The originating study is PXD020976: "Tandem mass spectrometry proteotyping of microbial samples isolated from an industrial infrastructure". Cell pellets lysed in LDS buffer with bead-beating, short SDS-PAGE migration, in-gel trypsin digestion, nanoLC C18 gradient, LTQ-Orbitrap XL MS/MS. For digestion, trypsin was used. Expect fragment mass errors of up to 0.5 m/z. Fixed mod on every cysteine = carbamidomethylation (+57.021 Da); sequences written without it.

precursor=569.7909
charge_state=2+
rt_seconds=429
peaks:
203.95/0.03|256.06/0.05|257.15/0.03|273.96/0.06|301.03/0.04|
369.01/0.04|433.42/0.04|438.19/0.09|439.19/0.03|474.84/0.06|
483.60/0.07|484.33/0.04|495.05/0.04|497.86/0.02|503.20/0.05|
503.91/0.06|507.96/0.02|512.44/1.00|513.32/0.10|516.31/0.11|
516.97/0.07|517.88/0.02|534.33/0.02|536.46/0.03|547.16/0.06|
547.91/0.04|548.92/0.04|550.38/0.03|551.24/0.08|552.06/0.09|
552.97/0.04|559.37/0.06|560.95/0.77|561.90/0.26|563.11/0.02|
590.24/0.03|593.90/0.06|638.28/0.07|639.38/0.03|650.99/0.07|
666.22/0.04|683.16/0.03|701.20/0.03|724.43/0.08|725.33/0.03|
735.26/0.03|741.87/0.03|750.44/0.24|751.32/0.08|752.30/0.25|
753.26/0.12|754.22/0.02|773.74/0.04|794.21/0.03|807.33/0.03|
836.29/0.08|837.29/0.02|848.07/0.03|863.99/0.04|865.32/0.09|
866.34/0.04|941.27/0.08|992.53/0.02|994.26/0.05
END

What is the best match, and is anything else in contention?
DGTINAEYKK - near certain, 99%

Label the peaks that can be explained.
438.19  y3
638.28  y5
752.30  y6
865.32  y7
512.44  y9++
273.96  b3
701.20  b7
992.53  b9
735.26  y6-NH3
256.06  b3-H2O
369.01  b4-H2O
683.16  b7-H2O
836.29  a8
560.95  parent-H2O++
439.19  y3 isotope
639.38  y5 isotope
753.26  y6 isotope
866.34  y7 isotope

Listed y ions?
y3, y5, y6, y7 and y9.

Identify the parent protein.
Amino acid ABC transporter substrate-binding protein (C0Q88_04515, A0A2N4TW99, Ralstonia pickettii), residues 259 to 268 (not unique: other genes encoding it, 2).

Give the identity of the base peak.
m/z 512.44 corresponds to y9++, i.e. the last 9 residues (GTINAEYKK), charge 2+.

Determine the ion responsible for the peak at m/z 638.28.
Peak m/z 638.28 -> y5: the last 5 residues (AEYKK), charge 1+.